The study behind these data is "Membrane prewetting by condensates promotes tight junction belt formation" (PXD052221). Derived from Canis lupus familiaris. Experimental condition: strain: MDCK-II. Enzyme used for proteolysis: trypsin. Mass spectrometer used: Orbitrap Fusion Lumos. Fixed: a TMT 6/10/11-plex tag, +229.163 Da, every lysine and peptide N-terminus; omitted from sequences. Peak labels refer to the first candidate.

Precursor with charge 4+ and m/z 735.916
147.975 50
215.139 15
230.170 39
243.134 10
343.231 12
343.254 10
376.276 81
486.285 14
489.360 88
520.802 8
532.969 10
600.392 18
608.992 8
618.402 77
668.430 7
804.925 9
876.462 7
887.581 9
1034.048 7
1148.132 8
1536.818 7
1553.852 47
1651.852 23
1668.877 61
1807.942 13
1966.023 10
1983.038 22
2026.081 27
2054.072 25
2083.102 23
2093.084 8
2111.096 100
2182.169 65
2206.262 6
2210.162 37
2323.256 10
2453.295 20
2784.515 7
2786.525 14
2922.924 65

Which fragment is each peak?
{"376.276": "y1 +K", "489.360": "y2 +I", "618.402": "y3 +E", "887.581": "y6 +GVL", "343.254": "b1 +I", "343.231": "b4²⁺ +VSR", "520.802": "b7²⁺ +PEE", "1553.852": "b11", "1668.877": "b12 +D", "608.992": "b14³⁺ +VG", "1983.038": "b16 +TG", "2054.072": "b17 +A", "2111.096": "b18 +G", "2210.162": "b19 +V", "2323.256": "b20 +L", "600.392": "y3-H2O", "668.430": "b4-NH3", "1536.818": "b11-NH3", "1651.852": "b12-NH3", "1807.942": "b14-NH3", "1966.023": "b16-NH3", "2093.084": "b18-H2O", "2026.081": "a17", "2083.102": "a18", "2182.169": "a19", "215.139": "internal-EL-CO", "243.134": "internal-EL", "230.170": "tag ion"}

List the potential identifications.
#1 IVSRPEELREDDVGTGAGVLEIK, probability 0.99

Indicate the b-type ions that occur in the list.
b1, b4, b7, b11, b12, b14, b16, b17, b18, b19 and b20.

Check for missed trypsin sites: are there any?
The chain stayed uncut after R9, which makes 1.

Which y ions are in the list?
y1, y2, y3 and y6.